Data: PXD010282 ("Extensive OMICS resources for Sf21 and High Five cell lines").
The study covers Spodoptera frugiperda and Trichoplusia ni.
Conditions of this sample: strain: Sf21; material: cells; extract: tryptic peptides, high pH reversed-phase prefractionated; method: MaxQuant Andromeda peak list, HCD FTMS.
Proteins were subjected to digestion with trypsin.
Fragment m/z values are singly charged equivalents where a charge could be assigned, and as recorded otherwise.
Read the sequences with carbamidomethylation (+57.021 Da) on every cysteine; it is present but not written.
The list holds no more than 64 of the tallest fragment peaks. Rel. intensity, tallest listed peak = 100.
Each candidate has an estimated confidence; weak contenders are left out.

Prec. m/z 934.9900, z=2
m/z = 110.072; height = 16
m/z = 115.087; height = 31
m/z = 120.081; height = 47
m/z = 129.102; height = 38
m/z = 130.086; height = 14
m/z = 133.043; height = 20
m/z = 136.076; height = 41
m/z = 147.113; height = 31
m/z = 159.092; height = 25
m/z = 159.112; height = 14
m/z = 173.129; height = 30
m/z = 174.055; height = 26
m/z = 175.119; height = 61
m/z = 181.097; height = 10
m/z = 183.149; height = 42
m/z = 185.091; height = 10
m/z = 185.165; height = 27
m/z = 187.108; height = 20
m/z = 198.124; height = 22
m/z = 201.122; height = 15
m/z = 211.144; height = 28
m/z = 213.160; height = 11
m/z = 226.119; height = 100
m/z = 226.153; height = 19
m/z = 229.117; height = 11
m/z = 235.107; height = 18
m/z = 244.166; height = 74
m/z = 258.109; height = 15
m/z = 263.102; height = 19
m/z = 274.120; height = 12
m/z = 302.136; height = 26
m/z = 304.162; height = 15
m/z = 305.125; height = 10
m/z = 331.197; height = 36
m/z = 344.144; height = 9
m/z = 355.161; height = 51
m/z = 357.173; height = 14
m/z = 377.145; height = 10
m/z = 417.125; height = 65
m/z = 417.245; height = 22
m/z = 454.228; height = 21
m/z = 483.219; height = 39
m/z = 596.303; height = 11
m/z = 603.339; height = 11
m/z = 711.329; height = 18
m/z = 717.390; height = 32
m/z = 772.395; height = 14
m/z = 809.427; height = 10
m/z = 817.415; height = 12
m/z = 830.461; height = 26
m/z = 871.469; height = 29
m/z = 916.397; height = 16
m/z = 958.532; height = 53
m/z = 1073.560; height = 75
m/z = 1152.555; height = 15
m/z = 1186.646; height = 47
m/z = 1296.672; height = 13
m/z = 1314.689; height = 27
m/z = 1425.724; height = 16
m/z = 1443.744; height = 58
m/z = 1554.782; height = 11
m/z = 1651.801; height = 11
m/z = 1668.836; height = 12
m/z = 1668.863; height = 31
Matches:
* SIPQEQLDQINSVLER, probability 99%
Calculated mass: 1867.9640 Da; Bond coverage: 9 of 15; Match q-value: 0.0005; From protein: Proton-coupled zinc antiporter SLC30A9, mitochondrial (LOC118263571, A0A2H1X1P8); Location: 466-481; Species: Spodoptera frugiperda; Observed mass: 1867.965 Da
Ion assignments: y1 +R 175.119, y2 +E 304.162, y3 +L 417.245, y6 +NSV 717.390, y8 +QI 958.532, y9 +D 1073.560, y10 +L 1186.646, y12 +EQ 1443.744, y14 +PQ 1668.863, b2 +SI 201.122, y12-18 1425.724, y13-17 1554.782, a2 173.129, internal PQE 355.161, internal PQEQ 483.219, internal PQEQL 596.303, internal PQEQLD 711.329